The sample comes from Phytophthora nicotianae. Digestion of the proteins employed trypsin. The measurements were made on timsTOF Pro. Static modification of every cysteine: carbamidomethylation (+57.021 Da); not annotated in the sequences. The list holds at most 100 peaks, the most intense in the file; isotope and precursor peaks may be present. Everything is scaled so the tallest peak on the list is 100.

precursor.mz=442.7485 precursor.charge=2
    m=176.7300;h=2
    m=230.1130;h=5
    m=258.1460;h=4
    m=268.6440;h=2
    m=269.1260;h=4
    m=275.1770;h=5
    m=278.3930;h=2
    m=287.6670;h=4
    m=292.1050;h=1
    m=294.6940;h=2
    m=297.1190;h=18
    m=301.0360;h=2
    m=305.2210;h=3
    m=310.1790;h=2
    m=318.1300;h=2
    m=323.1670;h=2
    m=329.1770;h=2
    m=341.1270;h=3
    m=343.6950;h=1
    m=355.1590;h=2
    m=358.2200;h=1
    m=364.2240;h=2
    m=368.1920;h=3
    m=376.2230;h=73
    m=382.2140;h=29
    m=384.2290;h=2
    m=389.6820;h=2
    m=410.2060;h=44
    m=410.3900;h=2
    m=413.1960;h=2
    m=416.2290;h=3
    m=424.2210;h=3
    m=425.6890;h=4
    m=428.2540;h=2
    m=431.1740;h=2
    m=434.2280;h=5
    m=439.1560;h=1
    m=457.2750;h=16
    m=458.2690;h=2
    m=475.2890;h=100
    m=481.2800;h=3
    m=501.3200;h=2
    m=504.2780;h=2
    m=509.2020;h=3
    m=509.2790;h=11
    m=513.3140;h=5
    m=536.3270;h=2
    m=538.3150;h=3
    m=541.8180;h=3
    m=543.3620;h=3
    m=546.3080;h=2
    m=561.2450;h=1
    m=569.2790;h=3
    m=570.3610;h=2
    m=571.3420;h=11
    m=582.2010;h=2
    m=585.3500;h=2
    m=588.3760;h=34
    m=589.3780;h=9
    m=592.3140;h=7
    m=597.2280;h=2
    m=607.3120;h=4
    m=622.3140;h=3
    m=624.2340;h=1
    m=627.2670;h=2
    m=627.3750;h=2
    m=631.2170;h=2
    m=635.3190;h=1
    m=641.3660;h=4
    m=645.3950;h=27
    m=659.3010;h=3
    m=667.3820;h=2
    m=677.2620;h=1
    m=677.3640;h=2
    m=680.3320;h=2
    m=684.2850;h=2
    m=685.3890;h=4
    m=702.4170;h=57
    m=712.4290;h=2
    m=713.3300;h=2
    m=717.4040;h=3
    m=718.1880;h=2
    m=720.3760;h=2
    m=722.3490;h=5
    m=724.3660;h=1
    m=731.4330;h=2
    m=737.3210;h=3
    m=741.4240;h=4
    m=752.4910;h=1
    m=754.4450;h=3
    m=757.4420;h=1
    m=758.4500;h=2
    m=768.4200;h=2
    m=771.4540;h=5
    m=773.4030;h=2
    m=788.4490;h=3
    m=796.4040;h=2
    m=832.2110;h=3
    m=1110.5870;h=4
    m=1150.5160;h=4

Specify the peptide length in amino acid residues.
Residue count: 9.

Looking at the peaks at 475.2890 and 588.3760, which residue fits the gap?
Gap 113.0870: leucine or isoleucine (L/I), residue mass 113.0841.

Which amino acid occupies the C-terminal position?
K, lysine.

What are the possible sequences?
#1 [Gln->pyro-Glu]-QAGGLVTQK, probability 99%

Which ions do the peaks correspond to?
230.1130 [internal TQ], 258.1460 [y2-NH3], 269.1260 [a4], 275.1770 [y2], 294.6940 [y5²⁺], 297.1190 [b4], 376.2230 [y3], 382.2140 [a5], 410.2060 [b5], 434.2280 [precursor-NH3²⁺], 457.2750 [y4-H2O], 458.2690 [y4-NH3], 475.2890 [y4], 481.2800 [a6], 509.2790 [b6], 570.3610 [y5-H2O], 571.3420 [y5-NH3], 588.3760 [y5], 589.3780 [y5 13C], 592.3140 [b7-H2O], 627.3750 [y6-H2O], 645.3950 [y6], 685.3890 [y7-NH3], 702.4170 [y7], 720.3760 [b8-H2O]

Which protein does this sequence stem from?
PH domain-containing protein (AM587_10008268, W2KUH3), residues 122 to 130; the same sequence is also encoded elsewhere (other genes: 1).

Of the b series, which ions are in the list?
b4, b5 and b6.

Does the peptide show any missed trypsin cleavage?
None were missed.

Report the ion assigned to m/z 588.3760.
What appears at m/z 588.3760 is y5, namely the last 5 residues (LVTQK), charge 1+.